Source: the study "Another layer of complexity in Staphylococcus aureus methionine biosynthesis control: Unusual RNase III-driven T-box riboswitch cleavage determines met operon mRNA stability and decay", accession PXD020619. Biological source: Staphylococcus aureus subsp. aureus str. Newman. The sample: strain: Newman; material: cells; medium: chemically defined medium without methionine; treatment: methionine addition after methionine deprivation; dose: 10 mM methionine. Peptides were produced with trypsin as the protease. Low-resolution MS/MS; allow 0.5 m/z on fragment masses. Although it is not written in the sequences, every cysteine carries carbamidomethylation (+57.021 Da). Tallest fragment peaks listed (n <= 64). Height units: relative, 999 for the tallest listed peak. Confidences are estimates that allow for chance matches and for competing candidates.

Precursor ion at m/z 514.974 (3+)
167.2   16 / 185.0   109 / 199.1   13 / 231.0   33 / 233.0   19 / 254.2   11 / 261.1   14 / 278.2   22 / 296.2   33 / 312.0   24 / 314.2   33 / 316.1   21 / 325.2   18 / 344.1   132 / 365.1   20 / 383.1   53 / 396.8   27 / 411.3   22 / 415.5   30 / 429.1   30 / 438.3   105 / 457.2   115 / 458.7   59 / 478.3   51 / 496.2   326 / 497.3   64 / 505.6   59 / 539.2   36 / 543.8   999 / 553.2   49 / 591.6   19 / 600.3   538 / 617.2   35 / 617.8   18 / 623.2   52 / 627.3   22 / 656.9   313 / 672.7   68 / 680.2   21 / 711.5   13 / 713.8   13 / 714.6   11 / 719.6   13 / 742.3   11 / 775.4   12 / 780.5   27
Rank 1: DDLLGLK[Label:13C(6)15N(2)]ENVIIGK[Label:13C(6)15N(2)]
Chance of being right: 99%
Molecular formula: C56[13C]12H119N13[15N]4O22
Theoretical neutral mass: 1541.9000 Da
Explained intensity: 74%
Backbone bonds with an ion: 6 of 13
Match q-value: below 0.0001
Observed mass: 1541.900 Da
Marked peaks: 438.3 = y4, 780.5 = y7, 543.8 = y10++, 600.3 = y11++, 656.9 = y12++, 231.0 = b2, 344.1 = b3, 457.2 = b4, 627.3 = b6, 553.2 = b10++, 496.2 = b5-H2O, 316.1 = a3, 497.3 = b5-H2O isotope